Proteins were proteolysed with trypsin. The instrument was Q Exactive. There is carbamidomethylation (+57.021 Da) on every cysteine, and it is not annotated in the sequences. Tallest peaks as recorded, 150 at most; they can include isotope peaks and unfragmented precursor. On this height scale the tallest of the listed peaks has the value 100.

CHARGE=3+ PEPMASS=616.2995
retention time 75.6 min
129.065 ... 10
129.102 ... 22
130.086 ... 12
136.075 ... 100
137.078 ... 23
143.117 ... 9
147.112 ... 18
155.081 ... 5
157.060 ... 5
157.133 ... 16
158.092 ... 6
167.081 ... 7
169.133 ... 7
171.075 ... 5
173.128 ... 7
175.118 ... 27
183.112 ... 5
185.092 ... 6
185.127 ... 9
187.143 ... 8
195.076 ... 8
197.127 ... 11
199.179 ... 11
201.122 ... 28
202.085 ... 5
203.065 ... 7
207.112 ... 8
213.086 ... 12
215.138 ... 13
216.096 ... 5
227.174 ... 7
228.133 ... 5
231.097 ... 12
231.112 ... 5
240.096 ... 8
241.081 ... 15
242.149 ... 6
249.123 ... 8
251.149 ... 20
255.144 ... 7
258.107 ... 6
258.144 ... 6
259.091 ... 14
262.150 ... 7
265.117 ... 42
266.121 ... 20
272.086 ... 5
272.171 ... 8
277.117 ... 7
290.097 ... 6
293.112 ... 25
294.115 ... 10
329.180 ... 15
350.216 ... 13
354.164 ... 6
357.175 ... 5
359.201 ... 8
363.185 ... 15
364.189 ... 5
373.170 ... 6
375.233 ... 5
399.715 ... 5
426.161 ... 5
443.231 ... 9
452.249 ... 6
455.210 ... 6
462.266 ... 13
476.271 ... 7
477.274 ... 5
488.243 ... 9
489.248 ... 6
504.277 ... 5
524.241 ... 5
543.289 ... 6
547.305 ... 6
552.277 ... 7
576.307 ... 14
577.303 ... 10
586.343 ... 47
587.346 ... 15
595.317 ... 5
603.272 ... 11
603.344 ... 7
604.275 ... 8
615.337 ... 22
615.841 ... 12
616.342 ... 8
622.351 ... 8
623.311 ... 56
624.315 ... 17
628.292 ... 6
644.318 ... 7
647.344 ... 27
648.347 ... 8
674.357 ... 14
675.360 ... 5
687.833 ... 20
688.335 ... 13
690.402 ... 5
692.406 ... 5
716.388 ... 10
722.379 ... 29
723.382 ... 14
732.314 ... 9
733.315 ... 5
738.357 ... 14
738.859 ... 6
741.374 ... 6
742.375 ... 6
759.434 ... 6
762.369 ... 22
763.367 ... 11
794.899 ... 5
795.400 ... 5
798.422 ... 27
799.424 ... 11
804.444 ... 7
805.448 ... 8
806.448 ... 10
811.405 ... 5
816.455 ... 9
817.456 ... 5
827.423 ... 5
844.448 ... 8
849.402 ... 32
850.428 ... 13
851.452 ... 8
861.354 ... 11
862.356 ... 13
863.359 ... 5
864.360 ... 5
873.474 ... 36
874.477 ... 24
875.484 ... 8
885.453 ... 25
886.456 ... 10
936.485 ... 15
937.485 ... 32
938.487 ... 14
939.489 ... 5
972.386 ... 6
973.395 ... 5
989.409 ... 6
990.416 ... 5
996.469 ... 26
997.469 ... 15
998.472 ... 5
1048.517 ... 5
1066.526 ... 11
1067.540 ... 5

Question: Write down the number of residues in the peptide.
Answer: The peptide is 16 residues long.

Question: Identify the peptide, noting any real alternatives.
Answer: EELTSSDSLSPDPWKR - 99%

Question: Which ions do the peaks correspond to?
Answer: 158.092 y1-NH3, 175.118 y1, 231.097 a2, 241.081 b2-H2O, 259.091 b2, 354.164 b3-H2O, 399.715 y6^2, 443.231 y7^2, 455.210 b4-H2O, 543.289 y9^2, 586.343 y4, 587.346 y4 M+1, 644.318 y11^2, 687.833 y12^2, 688.335 y12^2 M+1, 738.357 y13^2, 738.859 y13^2 M+1, 794.899 y14^2, 795.400 y14^2 M+1, 798.422 y6, 799.424 y6 M+1, 885.453 y7, 886.456 y7 M+1

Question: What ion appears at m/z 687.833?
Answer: At m/z 687.833: y12^2, corresponding to the last 12 residues (SSDSLSPDPWKR), charge 2+.